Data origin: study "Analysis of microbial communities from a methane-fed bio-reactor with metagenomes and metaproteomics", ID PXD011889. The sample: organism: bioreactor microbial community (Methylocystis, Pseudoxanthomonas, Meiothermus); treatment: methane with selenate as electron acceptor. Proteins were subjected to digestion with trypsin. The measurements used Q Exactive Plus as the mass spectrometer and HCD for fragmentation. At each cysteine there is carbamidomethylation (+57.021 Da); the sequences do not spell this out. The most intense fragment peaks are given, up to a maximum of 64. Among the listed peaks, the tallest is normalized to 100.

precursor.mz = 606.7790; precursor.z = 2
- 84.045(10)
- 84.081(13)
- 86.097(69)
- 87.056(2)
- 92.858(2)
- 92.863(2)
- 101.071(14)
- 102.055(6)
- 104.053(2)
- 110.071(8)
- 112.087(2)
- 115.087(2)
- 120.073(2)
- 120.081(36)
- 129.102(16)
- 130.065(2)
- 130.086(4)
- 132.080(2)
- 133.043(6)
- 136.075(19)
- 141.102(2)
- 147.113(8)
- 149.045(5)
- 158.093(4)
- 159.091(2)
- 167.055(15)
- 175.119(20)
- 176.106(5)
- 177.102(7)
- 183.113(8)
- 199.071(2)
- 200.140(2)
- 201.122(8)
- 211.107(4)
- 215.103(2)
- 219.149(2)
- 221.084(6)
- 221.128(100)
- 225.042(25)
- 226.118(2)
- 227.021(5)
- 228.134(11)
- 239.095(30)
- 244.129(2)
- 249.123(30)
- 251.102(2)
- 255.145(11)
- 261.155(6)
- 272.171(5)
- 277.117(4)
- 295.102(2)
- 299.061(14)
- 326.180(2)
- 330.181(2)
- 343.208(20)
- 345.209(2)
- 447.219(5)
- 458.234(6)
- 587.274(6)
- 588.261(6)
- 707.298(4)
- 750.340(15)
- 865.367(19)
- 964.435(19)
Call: TFVDYEDAPR
Match confidence: high, 99%
Mods: none | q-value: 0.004 | Measured neutral mass: 1211.543 Da | Termini: one end was not made by the enzyme
Assignments:
y(1): 175.119
y(2): 272.171
y(3): 343.208
y(4): 458.234
y(5): 587.274
y(6): 750.340
y(7): 865.367
y(8): 964.435
b(2): 249.123
y(1)-NH3: 158.093
y(2)-NH3: 255.145
y(3)-NH3: 326.180
b(3)-H2O: 330.181
a(2): 221.128
int VD: 215.103
Imm-E-H2O: 84.045
Imm-E: 102.055
Imm-R-NH3: 112.087
Imm-F: 120.081
Imm-Y: 136.075